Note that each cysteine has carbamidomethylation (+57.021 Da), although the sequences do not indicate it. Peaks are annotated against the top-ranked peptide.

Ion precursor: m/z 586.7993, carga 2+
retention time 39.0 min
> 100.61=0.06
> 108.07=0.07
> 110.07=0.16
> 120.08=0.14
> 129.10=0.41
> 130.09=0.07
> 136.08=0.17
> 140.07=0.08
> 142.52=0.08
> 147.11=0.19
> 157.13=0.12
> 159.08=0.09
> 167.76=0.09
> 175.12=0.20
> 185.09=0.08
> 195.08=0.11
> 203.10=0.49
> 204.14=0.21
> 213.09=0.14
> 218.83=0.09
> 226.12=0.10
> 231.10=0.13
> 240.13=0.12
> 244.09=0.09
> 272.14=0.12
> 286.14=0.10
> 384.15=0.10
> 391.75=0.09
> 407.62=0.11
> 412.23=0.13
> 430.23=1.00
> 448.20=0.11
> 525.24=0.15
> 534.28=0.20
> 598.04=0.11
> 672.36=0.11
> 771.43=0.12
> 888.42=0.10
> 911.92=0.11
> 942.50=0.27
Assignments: 129.10: y1-H2O; 130.09: y1-NH3; 147.11: y1; 203.10: a2; 204.14: y2; 213.09: b2-H2O; 231.10: b2; 384.15: b4-H2O; 430.23: y4; 672.36: y6; 771.43: y7; 942.50: y9
Candidate: TEGNVQ[+0.9840]IPEGK - 0.98
Theoretical neutral mass: 1171.5721 Da
Error: +10.2 ppm
Intensity explained: 50%
Precursor neutral mass: 1171.584 Da

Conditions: Digestion of the proteins employed trypsin. The measurements used Orbitrap Fusion Lumos as the mass spectrometer and HCD for fragmentation.